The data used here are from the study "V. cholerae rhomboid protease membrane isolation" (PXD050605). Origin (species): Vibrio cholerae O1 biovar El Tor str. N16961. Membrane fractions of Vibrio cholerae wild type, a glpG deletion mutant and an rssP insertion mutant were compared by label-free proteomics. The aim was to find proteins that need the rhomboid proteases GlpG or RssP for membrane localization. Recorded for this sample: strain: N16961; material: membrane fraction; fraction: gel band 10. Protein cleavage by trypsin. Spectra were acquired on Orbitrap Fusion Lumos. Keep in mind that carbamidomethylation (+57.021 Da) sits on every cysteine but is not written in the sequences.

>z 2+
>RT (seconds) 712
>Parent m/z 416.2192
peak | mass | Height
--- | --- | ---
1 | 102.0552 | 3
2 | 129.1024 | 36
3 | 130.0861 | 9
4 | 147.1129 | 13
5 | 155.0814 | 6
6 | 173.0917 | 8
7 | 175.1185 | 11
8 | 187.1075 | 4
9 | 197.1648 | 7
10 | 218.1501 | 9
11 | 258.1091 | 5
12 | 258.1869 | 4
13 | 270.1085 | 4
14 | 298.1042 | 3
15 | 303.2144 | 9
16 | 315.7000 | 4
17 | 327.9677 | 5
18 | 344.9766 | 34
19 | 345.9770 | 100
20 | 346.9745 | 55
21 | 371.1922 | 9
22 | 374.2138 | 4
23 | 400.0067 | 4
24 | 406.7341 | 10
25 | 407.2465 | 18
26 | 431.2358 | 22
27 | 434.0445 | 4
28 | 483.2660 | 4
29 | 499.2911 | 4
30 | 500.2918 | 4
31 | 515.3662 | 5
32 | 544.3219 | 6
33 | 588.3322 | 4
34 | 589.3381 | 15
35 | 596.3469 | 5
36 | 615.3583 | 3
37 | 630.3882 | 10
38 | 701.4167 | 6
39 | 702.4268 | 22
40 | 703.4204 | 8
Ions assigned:
102.0552  a1
175.1185  y1
270.1085  b3-H2O
374.2138  y4
431.2358  y5
544.3219  y6
615.3583  y7
Suggested sequence: ESALGAGAR
Est. probability: 90%
Modifications: none
Chemical formula: C33H58N12O13
Calculated mass: 830.4246 Da
Share of listed intensity explained: 11%
Cleavages seen: 5 of 8
Species: Vibrio cholerae
Observed mass: 830.424 Da
Residues the ladder does not order: E1-S2, A6-A8